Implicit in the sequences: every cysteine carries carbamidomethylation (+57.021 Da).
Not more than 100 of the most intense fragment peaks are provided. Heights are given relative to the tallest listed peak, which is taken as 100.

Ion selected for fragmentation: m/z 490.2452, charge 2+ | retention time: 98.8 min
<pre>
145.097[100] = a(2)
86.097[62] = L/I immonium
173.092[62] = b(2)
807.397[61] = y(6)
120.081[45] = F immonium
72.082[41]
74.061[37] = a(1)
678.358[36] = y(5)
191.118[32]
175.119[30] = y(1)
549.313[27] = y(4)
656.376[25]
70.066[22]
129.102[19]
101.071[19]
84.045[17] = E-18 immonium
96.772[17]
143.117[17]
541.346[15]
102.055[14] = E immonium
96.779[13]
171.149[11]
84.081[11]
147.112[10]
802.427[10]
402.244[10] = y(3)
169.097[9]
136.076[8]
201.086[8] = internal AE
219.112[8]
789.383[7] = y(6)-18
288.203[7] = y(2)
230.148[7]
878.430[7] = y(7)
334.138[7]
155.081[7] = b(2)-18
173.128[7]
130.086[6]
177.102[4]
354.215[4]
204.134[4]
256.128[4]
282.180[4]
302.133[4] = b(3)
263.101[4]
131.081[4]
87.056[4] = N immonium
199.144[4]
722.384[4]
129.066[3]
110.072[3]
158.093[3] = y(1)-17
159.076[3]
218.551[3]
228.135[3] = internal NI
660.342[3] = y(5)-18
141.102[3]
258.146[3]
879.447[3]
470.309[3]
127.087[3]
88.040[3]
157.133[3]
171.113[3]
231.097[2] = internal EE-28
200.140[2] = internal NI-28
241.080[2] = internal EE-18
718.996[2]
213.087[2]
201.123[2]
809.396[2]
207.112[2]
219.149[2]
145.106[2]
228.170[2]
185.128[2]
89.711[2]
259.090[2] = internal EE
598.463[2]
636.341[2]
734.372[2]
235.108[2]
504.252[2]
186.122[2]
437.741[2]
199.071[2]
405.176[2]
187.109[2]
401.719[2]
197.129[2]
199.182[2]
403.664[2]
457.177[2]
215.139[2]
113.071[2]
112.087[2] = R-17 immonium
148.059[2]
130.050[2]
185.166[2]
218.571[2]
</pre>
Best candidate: TAEEFNIR (99%)
Modifications: none | Theoretical neutral mass: 978.4771 Da | Precursor error: -1.2 ppm | Share of listed intensity explained: 56% | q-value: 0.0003 | Specificity: one end was not made by the enzyme | Stretches of unproven order: none

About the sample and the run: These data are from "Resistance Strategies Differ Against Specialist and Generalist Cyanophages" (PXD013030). Recorded for this sample: organism: Synechococcus; treatment: cyanophage infection. The digesting enzyme was trypsin. Fragmentation: HCD; instrument: Q Exactive.